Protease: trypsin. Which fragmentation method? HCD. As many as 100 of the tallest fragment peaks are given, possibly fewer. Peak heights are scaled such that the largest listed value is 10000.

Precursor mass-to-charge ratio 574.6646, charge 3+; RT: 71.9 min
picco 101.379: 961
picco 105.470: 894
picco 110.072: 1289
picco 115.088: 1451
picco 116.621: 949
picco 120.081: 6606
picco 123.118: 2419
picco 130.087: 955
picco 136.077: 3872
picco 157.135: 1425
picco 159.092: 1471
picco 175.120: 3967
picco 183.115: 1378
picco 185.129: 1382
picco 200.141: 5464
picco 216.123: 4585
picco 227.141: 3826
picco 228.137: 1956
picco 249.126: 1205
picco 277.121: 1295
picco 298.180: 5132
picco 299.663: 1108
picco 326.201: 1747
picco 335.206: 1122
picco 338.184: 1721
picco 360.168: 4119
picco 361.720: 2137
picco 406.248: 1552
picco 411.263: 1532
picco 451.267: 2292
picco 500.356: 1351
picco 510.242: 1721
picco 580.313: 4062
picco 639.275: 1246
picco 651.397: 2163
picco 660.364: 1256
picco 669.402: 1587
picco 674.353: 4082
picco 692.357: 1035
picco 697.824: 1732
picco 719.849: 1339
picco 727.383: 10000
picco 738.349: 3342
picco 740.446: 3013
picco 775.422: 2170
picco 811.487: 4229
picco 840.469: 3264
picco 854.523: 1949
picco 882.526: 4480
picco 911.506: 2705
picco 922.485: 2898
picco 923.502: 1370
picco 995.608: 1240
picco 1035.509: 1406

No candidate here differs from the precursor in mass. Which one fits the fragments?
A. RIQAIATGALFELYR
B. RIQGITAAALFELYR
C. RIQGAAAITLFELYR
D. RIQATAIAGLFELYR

It is B, RIQGITAAALFELYR. Number of matched b and y ions: 11 for A, 15 for B, 9 for C and 8 for D.

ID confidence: confident, 99%
Explained peaks:
Imm-F: 120.081
Imm-Y: 136.077
internal-AL-CO: 157.135
y1: 175.120
internal-AL: 185.129
b4 2+: 228.137
internal-FE-CO: 249.126
internal-FE: 277.121
b6-H2O 2+: 326.201
b6 2+: 335.206
y2: 338.184
b7-H2O 2+: 361.720
b8 2+: 406.248
y3: 451.267
y4: 580.313
b6-H2O: 651.397
b6: 669.402
y5: 727.383
b7: 740.446
b8: 811.487
y6: 840.469
a9: 854.523
b9: 882.526
y7: 911.506
b10: 995.608